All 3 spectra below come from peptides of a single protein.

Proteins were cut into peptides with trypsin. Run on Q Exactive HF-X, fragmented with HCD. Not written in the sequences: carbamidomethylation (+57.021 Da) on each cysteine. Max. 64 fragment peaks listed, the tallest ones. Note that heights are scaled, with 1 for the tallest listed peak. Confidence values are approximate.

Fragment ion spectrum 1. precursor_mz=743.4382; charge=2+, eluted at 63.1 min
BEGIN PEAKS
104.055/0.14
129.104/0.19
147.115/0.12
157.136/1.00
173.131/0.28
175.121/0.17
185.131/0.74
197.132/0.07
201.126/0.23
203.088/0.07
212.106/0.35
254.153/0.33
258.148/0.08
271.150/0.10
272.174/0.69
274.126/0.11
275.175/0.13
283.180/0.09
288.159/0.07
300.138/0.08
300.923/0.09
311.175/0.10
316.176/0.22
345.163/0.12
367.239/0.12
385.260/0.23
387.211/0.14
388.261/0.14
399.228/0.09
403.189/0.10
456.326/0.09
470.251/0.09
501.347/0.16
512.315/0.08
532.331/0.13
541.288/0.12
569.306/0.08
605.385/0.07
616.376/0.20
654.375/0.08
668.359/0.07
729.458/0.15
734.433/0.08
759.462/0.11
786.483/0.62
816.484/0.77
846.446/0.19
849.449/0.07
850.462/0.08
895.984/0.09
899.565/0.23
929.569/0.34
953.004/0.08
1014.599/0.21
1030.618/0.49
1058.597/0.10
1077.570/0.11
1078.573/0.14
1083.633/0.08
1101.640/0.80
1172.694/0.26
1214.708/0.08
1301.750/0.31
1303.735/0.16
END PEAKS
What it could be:
1. AISLSDIGIDLLQK (99%)
Marked peaks:
m/z 129.104: y1-H2O
m/z 147.115: y1
m/z 157.136: a2
m/z 185.131: b2
m/z 254.153: b3-H2O
m/z 258.148: y2-NH3
m/z 275.175: y2
m/z 288.159: internal-SLS
m/z 367.239: b4-H2O
m/z 388.261: y3
m/z 399.228: internal-DIGI
m/z 403.189: internal-SLSD
m/z 501.347: y4
m/z 569.306: b6-H2O
m/z 616.376: y5
m/z 729.458: y6
m/z 734.433: p-H2O++
m/z 786.483: y7
m/z 899.565: y8
m/z 1014.599: y9
m/z 1101.640: y10
m/z 1214.708: y11
m/z 1301.750: y12
Probable co-eluting peptide: AIMAATLGNLFIPR [z=2] - y1 175.121, y2 272.174, b3 316.176, y3 385.260, b4 387.211, y4 532.331, y6 759.462, y7 816.484, y8 929.569, y9 1030.618, y11 1172.694, y12 1303.735

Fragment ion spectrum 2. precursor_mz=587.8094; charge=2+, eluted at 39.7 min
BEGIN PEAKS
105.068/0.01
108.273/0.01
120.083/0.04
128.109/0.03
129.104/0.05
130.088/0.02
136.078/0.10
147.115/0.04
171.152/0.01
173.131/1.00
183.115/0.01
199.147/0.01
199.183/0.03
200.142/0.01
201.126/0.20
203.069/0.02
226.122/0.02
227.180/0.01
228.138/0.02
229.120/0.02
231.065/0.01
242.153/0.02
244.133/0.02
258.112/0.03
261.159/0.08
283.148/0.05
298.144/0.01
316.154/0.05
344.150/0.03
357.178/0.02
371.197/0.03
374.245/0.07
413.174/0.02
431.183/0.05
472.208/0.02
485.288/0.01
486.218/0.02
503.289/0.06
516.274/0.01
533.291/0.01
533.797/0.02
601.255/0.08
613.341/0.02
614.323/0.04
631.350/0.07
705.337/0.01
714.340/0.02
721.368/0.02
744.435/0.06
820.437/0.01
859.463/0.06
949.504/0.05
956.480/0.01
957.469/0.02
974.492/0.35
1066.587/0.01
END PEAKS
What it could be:
1. SIDDIQELNK (99%)
Marked peaks:
m/z 129.104: y1-H2O
m/z 130.088: y1-NH3
m/z 147.115: y1
m/z 173.131: a2
m/z 183.115: b2-H2O
m/z 200.142: internal-LN-CO
m/z 201.126: b2
m/z 203.069: internal-DD-CO
m/z 228.138: internal-LN
m/z 229.120: internal-ID
m/z 231.065: internal-DD
m/z 242.153: internal-IQ
m/z 244.133: y2-NH3
m/z 258.112: internal-QE
m/z 261.159: y2
m/z 298.144: b3-H2O
m/z 316.154: b3
m/z 344.150: internal-IDD
m/z 371.197: internal-IQE
m/z 374.245: y3
m/z 413.174: b4-H2O
m/z 431.183: b4
m/z 472.208: internal-DDIQ
m/z 503.289: y4
m/z 613.341: y5-H2O
m/z 614.323: y5-NH3
m/z 631.350: y5
m/z 744.435: y6
m/z 859.463: y7
m/z 956.480: y8-H2O
m/z 957.469: y8-NH3
m/z 974.492: y8

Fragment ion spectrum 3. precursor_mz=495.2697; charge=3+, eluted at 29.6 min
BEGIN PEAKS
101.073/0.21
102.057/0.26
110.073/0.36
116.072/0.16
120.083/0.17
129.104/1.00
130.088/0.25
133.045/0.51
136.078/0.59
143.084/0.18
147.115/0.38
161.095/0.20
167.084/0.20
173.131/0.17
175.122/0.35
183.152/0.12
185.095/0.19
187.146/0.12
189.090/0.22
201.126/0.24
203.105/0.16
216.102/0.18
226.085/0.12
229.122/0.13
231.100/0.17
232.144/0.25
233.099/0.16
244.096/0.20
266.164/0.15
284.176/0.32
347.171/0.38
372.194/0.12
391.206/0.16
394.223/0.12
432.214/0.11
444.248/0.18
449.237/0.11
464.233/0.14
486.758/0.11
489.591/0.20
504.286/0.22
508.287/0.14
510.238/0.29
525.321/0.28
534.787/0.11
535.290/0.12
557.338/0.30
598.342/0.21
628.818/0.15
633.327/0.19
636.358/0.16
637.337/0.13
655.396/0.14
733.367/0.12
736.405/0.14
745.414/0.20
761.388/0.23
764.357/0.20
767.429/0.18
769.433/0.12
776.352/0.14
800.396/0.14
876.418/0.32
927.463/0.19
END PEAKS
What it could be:
1. KVDTLCNQLQHK (99%)
Marked peaks:
m/z 101.073: Q immonium
m/z 110.073: H immonium
m/z 129.104: y1-H2O
m/z 130.088: y1-NH3
m/z 133.045: C(cam) immonium
m/z 147.115: y1
m/z 266.164: y2-H2O
m/z 284.176: y2
m/z 394.223: y3-H2O
m/z 444.248: b4
m/z 464.233: y7++
m/z 489.591: p-NH3+++
m/z 525.321: y4
m/z 557.338: b5
m/z 628.818: y10++
m/z 636.358: y5-NH3
m/z 767.429: y6
m/z 927.463: y7
Probable co-eluting peptide: IDQEITDR [z=2] - y1 175.122, b2 229.122, y4 504.286, y5 633.327, y6 761.388, y7 876.418

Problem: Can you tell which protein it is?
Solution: Helix-turn-helix transcriptional regulator (CKN69_05805, A0A2R8A313, Carnobacterium divergens).

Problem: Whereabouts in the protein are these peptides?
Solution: KVDTLCNQLQHK (77-88), SIDDIQELNK (177-186), AISLSDIGIDLLQK (215-228).

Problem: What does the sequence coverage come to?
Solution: A total of 36 of 292 residues (12%).